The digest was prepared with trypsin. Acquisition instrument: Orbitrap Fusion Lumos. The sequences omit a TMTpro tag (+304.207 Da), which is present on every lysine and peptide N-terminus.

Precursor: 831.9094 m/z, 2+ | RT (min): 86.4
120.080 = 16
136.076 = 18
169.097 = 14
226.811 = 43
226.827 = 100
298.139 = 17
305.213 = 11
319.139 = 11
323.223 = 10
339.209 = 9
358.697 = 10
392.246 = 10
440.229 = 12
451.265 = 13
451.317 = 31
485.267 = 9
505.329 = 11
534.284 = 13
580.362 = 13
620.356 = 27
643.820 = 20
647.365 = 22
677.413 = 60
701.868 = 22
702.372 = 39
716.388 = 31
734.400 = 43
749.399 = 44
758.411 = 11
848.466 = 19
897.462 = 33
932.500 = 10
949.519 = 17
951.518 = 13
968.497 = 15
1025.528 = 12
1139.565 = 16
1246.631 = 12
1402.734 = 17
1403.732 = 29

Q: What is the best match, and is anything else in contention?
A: NDLSYAGNFLNM
Reliability: 0.99

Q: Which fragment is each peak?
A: 534.284 b2, 647.365 b3, 734.400 b4, 897.462 b5, 968.497 b6, 1025.528 b7, 1139.565 b8, 716.388 b4-H2O, 319.139 int. GNF, 120.080 Imm-F, 136.076 Imm-Y, 305.213 tag ion

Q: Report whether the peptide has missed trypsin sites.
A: No site was missed.

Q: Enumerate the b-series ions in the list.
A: b2, b3, b4, b5, b6, b7 and b8.

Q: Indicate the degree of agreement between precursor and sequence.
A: Theoretical m/z 831.9095; mass error -0.1 ppm.